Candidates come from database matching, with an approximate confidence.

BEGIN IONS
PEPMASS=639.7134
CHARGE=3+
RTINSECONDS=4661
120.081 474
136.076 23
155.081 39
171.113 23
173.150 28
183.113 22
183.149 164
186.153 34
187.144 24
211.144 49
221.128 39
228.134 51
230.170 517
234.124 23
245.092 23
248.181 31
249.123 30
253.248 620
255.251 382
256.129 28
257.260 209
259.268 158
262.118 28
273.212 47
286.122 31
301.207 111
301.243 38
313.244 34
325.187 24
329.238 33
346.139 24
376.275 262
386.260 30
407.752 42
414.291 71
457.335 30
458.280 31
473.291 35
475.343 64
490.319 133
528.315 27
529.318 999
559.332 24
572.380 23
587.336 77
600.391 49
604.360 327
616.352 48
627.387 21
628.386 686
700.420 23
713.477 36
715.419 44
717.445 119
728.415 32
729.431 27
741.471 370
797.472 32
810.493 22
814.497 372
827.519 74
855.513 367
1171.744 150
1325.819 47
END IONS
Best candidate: (tmt)-ALDVLNFTPLNNK(tmt), 99%
PTMs: a TMT 6/10/11-plex tag on the N-terminus and a TMT 6/10/11-plex tag on K13 | Chemical formula: C82[13C]8H147N19[15N]2O24 | Error: +2.4 ppm | Intensity explained: 70% | Cleavages seen: 12 of 12 | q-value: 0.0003 | Species: Pisum sativum | Measured neutral mass: 1916.118 Da | Residues whose order the peaks leave open: none
Interpreted peaks: y1 at 376.275; y2 at 490.319; y3 at 604.360; y4 at 717.445; y5 at 814.497; y5++ at 407.752; y6++ at 458.280; b1 at 301.207; b2 at 414.291; b3 at 529.318; b4 at 628.386; b5 at 741.471; b6 at 855.513; y2-NH3 at 473.291; y3-NH3 at 587.336; y4-NH3 at 700.420; y5-NH3 at 797.472; a1 at 273.212; a4 at 600.391; a5 at 713.477; a6 at 827.519; internal-PL-CO at 183.149; internal-PL at 211.144; internal-FT-CO at 221.128; internal-LN at 228.134; internal-NF-CO at 234.124; internal-FT at 249.123; internal-NF at 262.118; internal-PLN at 325.187; imm F at 120.081; whole tag at 230.170

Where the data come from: The sample was obtained from Lathyrus oleraceus subsp. oleraceus. Sample details: material: seed protein isolate. Protease used: trypsin. These spectra were measured on Q Exactive.